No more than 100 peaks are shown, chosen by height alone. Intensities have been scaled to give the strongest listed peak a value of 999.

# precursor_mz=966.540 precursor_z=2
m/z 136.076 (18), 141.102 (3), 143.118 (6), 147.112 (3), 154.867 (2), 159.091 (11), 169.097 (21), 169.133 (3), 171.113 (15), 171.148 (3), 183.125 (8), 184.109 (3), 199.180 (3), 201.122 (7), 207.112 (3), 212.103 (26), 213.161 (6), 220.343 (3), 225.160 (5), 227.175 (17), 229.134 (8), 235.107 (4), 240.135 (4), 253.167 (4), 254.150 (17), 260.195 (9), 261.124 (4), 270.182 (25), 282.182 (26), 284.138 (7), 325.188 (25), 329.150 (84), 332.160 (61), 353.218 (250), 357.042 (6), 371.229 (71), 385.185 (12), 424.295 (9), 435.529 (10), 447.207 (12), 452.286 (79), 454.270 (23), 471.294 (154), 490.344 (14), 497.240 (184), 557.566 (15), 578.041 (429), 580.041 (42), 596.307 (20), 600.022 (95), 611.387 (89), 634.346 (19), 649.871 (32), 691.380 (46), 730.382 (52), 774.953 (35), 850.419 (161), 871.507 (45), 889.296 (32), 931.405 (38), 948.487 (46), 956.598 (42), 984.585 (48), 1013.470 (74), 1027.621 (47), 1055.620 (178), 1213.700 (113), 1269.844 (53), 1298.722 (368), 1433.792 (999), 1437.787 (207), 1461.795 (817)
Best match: LRIVEPYIAWGYPNLK (90%)
Theoretical neutral mass: 1931.0669 Da
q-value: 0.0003
Protein match: Large ribosomal subunit protein uL30 (Rpl7, P14148)
Residues: 155-170
Taxon: Mus musculus
Precursor neutral mass: 1931.065 Da
Stretches of unproven order: L1-E5, P6-Y7, P13-N14
Annotation:
147.112 y1
260.195 y2
471.294 y4
634.346 y5
691.380 y6
948.487 y8
611.387 b5
871.507 b7
984.585 b8
1055.620 b9
1298.722 b11
649.871 b11++
1461.795 b12
454.270 y4-NH3
253.167 b2-NH3
956.598 a8
1433.792 a12
325.188 internal PNL
136.076 Imm-Y
159.091 Imm-W

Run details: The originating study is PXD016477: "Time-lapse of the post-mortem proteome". The sample comes from Mus musculus. This study follows the proteome of the mouse mandible (dentary) through post-mortem time to see which cellular pathways persist or change after death. Dentaries from adult male mice kept at 21 °C after death were collected at 1, 3, 6, 24, 96, 168 and 720 h post-mortem, with three or four dentaries per time point, and compared by label-free spectral counting. Sample details: strain: CBB6F1; material: mandible (dentary); genotype: wild type; treatment: post-mortem at 21 °C; time: 24 h post-mortem. The proteins were cleaved with trypsin. Instrument of acquisition: Q Exactive.